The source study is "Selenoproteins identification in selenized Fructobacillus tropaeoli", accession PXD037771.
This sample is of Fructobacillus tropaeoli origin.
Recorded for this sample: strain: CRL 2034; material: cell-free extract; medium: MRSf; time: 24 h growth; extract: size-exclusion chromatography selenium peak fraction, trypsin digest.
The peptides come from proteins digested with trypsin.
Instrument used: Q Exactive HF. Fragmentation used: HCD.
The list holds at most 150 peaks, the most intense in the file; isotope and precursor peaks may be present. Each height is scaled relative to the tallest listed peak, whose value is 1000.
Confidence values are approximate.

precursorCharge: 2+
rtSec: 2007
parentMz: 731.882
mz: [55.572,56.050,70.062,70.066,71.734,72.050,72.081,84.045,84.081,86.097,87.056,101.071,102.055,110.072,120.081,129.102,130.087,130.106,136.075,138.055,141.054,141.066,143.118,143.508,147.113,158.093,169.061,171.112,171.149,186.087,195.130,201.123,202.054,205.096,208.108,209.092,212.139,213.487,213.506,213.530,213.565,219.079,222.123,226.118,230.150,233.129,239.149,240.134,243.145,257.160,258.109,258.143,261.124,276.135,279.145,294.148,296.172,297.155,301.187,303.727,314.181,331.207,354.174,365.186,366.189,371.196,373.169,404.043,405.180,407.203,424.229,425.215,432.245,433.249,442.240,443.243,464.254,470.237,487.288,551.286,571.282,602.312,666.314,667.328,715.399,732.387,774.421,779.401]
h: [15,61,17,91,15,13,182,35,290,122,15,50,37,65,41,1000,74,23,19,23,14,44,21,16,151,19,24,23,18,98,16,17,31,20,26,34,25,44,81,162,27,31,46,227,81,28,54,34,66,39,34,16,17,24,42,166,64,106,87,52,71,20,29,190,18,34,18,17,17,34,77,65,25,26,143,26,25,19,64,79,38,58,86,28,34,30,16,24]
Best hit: ANKQELIDSVAM[+15.9949]K, probability 99%
PTMs: oxidation on M12
Elemental formula: C61H107N17O22S
Calculated mass: 1461.7497 Da
Explained intensity: 66%
Backbone bonds with an ion: 11 of 12
Source protein: DNA-binding protein HU (FTRO_0011000, A0A3F3H072)
Location: 2-14
Protein's organism: Fructobacillus tropaeoli
Measured neutral mass: 1461.749 Da
Order taken from the database: A1-N2
Marked peaks:
ion	m/z
Imm-V	72.081
Imm-E-H2O	84.045
Imm-K-NH3	84.081
Imm-L/I	86.097
Imm-N	87.056
Imm-Q	101.071
Imm-E	102.055
y1-H2O	129.102
y1-NH3	130.087
y1-H2O+i	130.106
y1	147.113
a2	158.093
b2-NH3	169.061
b2	186.087
y2-CH4SO	230.150
int(SVA-H2O)	240.134
int(SVA)	258.143
y2-H2O	276.135
y2	294.148
b3-H2O	296.172
b3-NH3	297.155
y3-CH4SO	301.187
b3	314.181
y3	365.186
y3+i	366.189
int(DSVA)	373.169
int(SVAM[+15.9949])	405.180
b4-H2O	424.229
b4-NH3	425.215
b4	442.240
b4+i	443.243
y4	464.254
y5-CH4SO	487.288
y5	551.286
b5	571.282
y6-CH4SO	602.312
y6	666.314
y7-CH4SO	715.399
y7	779.401